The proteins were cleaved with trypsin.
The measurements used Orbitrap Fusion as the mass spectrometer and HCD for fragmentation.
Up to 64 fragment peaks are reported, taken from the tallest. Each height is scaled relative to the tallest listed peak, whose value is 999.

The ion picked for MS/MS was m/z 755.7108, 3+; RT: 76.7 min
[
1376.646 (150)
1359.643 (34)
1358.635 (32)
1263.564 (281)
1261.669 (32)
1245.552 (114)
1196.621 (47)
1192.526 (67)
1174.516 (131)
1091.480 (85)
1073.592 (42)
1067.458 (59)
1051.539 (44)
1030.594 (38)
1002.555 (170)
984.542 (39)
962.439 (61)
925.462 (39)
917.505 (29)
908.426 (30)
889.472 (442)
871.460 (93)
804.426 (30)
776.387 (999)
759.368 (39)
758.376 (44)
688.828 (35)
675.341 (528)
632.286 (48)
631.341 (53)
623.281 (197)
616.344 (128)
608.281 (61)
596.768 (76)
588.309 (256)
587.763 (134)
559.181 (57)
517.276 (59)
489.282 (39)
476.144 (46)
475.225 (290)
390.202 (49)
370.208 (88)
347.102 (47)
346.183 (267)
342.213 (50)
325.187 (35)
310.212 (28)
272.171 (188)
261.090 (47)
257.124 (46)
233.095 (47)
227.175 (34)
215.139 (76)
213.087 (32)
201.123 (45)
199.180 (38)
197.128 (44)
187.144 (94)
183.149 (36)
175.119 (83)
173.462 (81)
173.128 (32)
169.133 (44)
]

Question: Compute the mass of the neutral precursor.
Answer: A neutral mass of 2264.111 Da follows from (m/z − 1.00728) × 3.

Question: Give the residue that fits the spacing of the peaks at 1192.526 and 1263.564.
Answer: Difference 71.038, in line with alanine (A) (residue mass 71.037).

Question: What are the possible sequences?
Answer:
#1 LGAGAFVC(+57.02)GEETALLTSIEGNR (prob. 99%)

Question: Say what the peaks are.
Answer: y1 +R (175.12) | y3 +GN (346.18) | y4 +E (475.23) | y5 +I (588.31) | y6 +S (675.34) | y8 +LT (889.47) | y9 +L (1002.56) | y10 +A (1073.59) | b5 (370.21) | b6 +F (517.28) | b7 +V (616.34) | b10 +C(+57.02)GE (962.44) | b11 +E (1091.48) | b12 +T (1192.53) | b13 +A (1263.56) | b14 +L (1376.65) | y7-NH3 (759.37) | y8-H2O (871.46) | y9-H2O (984.54) | b12-H2O (1174.52) | b13-H2O (1245.55) | b14-H2O (1358.64) | a5 (342.21) | a6 (489.28) | internal SI-CO (173.13) | internal LT-CO (187.14) | internal LT-H2O (197.13) | internal LL-CO (199.18) | internal SI (201.12) | internal LT (215.14) | internal LL (227.18) | internal GAGA (257.12) | internal C(+57.02)GE (347.10) | internal C(+57.02)GEE (476.14) | b14-H2O M+1 (1359.64)

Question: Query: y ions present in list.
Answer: y1, y3, y4, y5, y6, y8, y9 and y10.

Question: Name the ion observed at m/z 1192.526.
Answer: mz=1192.526; ion=b12; description=the first 12 residues (LGAGAFVCGEET), charge 1+

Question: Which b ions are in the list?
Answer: b5, b6, b7, b10, b11, b12, b13 and b14.

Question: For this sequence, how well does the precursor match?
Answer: Referenced to the computed m/z of 755.7108, the error is -0.1 ppm.